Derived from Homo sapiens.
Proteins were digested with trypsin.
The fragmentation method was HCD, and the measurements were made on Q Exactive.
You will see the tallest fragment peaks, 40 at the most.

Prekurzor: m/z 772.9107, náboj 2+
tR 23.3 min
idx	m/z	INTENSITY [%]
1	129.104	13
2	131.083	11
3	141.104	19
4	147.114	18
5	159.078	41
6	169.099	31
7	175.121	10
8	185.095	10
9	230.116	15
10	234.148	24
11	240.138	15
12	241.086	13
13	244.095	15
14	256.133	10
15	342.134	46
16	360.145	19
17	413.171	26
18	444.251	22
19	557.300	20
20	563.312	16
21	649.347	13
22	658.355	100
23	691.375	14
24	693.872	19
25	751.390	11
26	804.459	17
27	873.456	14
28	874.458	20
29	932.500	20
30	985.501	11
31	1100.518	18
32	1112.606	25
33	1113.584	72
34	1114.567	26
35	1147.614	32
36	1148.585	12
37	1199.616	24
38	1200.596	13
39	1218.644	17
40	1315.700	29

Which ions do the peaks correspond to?
129.104 = y1-H2O; 131.083 = a2; 141.104 = AP-CO internal; 147.114 = y1; 159.078 = b2; 169.099 = AP internal; 230.116 = b3; 234.148 = y2; 240.138 = AAP internal; 256.133 = PAS internal; 563.312 = y5; 649.347 = y12-H2O++; 658.355 = y12++; 691.375 = y6; 693.872 = y13++; 804.459 = y7; 1147.614 = y10; 1218.644 = y11; 1315.700 = y12

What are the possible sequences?
1. SAAPASQQLQSLESK - 0.99

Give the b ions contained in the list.
b2 and b3.

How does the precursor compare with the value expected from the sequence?
The m/z calculates to 772.8994, so the error is +14.7 ppm.

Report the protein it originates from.
Adhesion G-protein coupled receptor G1 (ADGRG1, Q9Y653), residues 201 to 215.